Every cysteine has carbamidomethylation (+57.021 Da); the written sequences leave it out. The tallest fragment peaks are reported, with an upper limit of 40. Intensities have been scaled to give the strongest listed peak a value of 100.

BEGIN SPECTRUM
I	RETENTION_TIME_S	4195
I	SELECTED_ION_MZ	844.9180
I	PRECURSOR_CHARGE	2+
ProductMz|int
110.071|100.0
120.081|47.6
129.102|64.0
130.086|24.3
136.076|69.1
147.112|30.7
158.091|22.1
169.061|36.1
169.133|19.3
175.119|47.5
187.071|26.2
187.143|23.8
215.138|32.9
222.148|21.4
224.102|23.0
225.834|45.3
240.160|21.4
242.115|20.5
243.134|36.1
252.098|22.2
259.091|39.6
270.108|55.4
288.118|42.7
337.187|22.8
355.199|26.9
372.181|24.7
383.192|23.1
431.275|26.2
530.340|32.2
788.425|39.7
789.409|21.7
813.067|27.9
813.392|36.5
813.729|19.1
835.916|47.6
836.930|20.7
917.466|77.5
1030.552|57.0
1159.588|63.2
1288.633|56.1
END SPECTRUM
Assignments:
| m/z | ion |
|---|---|
| 147.112 | y1 +K |
| 431.275 | y3 +RQ |
| 530.340 | y4 +V |
| 788.425 | y6 +EE |
| 917.466 | y7 +E |
| 1030.552 | y8 +I |
| 1159.588 | y9 +E |
| 1288.633 | y10 +E |
| 187.071 | b2 +EG |
| 288.118 | b3 +T |
| 129.102 | y1-H2O |
| 130.086 | y1-NH3 |
| 169.061 | b2-H2O |
| 270.108 | b3-H2O |
| 383.192 | b4-H2O |
| 835.916 | p-H2O 2+ |
| 187.143 | int(TL-CO) |
| 215.138 | int(TL) |
| 243.134 | int(LE) |
| 259.091 | int(EE) |
Interpretation: EGTLEEIEEEVRQK
Match confidence: 99%
Other possibilities: -
PTMs: none; Precursor mass error: -3.0 ppm; Share of listed intensity explained: 56%; Cleavages seen: 10 of 13; Source protein: SWI/SNF-related matrix-associated actin-dependent regulator of chromatin subfamily A member 4 (SMARCA4, P51532); Residues: 1394-1407; Taxon: Homo sapiens

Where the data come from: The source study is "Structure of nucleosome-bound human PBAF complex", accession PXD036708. Sample species: Homo sapiens. The sample: strain: Expi293F; material: purified recombinant PBAF complex bound to acetylated nucleosome; treatment: DSS cross-linking with ADP-BeF3. The digest was prepared with trypsin. Recorded with HCD fragmentation (instrument: Q Exactive).